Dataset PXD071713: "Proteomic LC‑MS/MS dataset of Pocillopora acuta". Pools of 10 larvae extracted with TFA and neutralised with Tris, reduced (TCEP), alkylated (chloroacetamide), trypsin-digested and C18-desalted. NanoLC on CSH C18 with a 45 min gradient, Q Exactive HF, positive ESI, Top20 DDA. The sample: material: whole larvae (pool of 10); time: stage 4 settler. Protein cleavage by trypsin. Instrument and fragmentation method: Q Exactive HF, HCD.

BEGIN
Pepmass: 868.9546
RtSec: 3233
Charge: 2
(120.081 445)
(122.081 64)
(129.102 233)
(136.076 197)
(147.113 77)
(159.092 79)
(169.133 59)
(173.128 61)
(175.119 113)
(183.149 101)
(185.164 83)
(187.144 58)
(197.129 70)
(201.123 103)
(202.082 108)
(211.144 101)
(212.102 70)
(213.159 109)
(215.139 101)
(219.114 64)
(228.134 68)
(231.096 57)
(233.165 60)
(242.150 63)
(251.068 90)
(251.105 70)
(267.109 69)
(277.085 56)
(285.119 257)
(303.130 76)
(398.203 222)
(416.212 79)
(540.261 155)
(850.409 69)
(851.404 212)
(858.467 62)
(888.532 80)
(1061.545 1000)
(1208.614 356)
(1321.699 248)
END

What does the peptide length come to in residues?
Residue count: 15.

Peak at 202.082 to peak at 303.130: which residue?
The residue matching the gap of 101.048 is threonine (T), residue mass 101.048.

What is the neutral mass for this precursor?
1735.895 Da, where the mass equals 2 times (m/z − 1.00728).

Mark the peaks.
mz,ion
120.08,F immonium
169.13,int. PV-CO
175.12,y(1)+
183.15,int. PL-CO
187.14,int. TI-CO
197.13,int. PV
202.08,b(2)+
211.14,int. PL
215.14,int. TI
285.12,b(3)-H2O+
303.13,b(3)+
398.20,b(4)-H2O+
416.21,b(4)+
540.26,y(4)+
851.40,y(7)+
1061.55,y(9)+
1208.61,y(10)+
1321.70,y(11)+

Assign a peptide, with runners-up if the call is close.
  NSTILFPLPVDFMSR (99%)

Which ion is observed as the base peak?
m/z 1061.545 is y(9)+: the last 9 residues (PLPVDFMSR), charge 1+.

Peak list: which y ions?
y1, y4, y7, y9, y10 and y11.

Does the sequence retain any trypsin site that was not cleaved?
No site was missed.